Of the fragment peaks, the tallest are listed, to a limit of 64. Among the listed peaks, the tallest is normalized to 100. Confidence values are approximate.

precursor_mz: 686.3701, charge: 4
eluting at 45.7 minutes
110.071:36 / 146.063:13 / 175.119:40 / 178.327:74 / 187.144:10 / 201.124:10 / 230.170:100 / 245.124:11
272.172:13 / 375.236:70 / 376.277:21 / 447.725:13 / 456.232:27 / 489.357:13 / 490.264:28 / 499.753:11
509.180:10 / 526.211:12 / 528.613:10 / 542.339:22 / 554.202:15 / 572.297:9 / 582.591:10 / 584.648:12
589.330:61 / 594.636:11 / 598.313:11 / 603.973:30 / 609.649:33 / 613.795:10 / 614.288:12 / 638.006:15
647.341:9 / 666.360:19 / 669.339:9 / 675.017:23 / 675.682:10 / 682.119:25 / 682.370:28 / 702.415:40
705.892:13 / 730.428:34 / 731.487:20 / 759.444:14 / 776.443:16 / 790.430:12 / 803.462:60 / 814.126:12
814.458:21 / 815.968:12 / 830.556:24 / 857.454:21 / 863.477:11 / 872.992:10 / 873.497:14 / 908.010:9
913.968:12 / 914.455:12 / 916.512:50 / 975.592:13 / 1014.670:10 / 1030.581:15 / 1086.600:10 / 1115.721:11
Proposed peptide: (ac)-MENHK(tmt)SNNK(tmt)ENITIVDISR
P(correct): 0.99
Lower-ranked matches: nothing close
PTMs: acetylation on the N-terminus, a TMT 6/10/11-plex tag on K5 and a TMT 6/10/11-plex tag on K9
Calculated mass: 2741.4536 Da
Bond coverage: 15 of 18
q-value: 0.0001
Source protein: Transmembrane protein 126A (TMEM126A, Q9H061)
Protein positions: 1-19
Organism: Homo sapiens
Order taken from the database: M1-E2, N3-H4, I17-S18
Marked peaks: imm. H = 110.071; a(1) = 146.063; y(1) = 175.119; int IS = 201.124; intact tag = 230.170; y(2)-NH3 = 245.124; y(3) = 375.236; b(5)-NH3++ = 447.725; b(5)++ = 456.232; y(4) = 490.264; b(6)++ = 499.753; a(4) = 526.211; b(9)+++ = 528.613; b(4) = 554.202; y(5)-NH3 = 572.297; y(5) = 589.330; b(11)+++ = 609.649; b(8)++ = 613.795; b(12)+++ = 647.341; p-NH3++++ = 682.119; p-NH3++++ 13C = 682.370; y(6) = 702.415; y(15)+++ = 730.428; y(7) = 803.462; y(17)+++ = 814.126; y(17)+++ 13C = 814.458; y(12)++ = 815.968; y(13)++ = 872.992; y(13)++ 13C = 873.497; b(11)++ = 913.968; y(14)++ = 916.512; y(9) = 1030.581

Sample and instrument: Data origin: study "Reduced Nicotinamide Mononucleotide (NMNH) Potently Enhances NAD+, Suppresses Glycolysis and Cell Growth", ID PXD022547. The specimen is from Homo sapiens. Recorded for this sample: material: cultured cells. Peptides were generated by digestion with trypsin. Recorded with HCD fragmentation (instrument: Orbitrap Fusion Lumos).